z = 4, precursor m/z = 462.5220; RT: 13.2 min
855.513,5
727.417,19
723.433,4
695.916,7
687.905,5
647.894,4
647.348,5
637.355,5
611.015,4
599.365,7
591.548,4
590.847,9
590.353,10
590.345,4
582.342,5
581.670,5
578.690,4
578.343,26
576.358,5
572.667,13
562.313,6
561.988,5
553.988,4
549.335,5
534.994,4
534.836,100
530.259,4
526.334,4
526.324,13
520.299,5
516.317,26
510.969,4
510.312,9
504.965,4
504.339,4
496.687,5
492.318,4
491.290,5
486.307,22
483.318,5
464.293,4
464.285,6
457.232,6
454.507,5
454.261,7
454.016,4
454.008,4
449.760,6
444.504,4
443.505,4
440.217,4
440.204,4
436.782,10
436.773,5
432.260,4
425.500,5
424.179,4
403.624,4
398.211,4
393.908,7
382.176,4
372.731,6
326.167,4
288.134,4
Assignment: NWRPPQPVKGRVVRAS [high]
Modified residues: none
Chemical formula: C82H135N29O20
Matched intensity: 52%
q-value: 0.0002
Species: Mus musculus
Observed mass: 1846.059 Da
Residues whose order the peaks leave open: G10-V12, V13-S16
Fragment matches:
855.513,5 y8-NH3
727.417,19 y7-NH3
723.433,4 none
695.916,7 y13²⁺
687.905,5 none
647.894,4 none
647.348,5 none
637.355,5 none
611.015,4 none
599.365,7 none
591.548,4 none
590.847,9 none
590.353,10 y11-NH3²⁺
590.345,4 none
582.342,5 none
581.670,5 none
578.690,4 none
578.343,26 y15³⁺
576.358,5 none
572.667,13 none
562.313,6 none
561.988,5 none
553.988,4 none
549.335,5 none
534.994,4 none
534.836,100 y10²⁺
530.259,4 none
526.334,4 none
526.324,13 y10-NH3²⁺
520.299,5 none
516.317,26 y14³⁺
510.969,4 none
510.312,9 none
504.965,4 none
504.339,4 none
496.687,5 none
492.318,4 none
491.290,5 none
486.307,22 y9²⁺
483.318,5 none
464.293,4 none
464.285,6 y13³⁺
457.232,6 b3
454.507,5 none
454.261,7 none
454.016,4 none
454.008,4 none
449.760,6 none
444.504,4 none
443.505,4 none
440.217,4 none
440.204,4 b3-NH3
436.782,10 none
436.773,5 y8²⁺
432.260,4 y4
425.500,5 none
424.179,4 none
403.624,4 none
398.211,4 none
393.908,7 none
382.176,4 none
372.731,6 y7²⁺
326.167,4 b5²⁺
288.134,4 none

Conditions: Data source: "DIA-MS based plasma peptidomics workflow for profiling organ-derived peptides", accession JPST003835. Sample species: Mus musculus. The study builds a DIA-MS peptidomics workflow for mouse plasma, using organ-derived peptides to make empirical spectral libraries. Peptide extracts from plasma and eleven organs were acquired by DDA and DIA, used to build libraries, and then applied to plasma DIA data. Recorded for this sample: material: liver; extract: endogenous peptide extract. No enzymatic digestion preceded the measurement of these peptides. Acquired on timsTOF HT.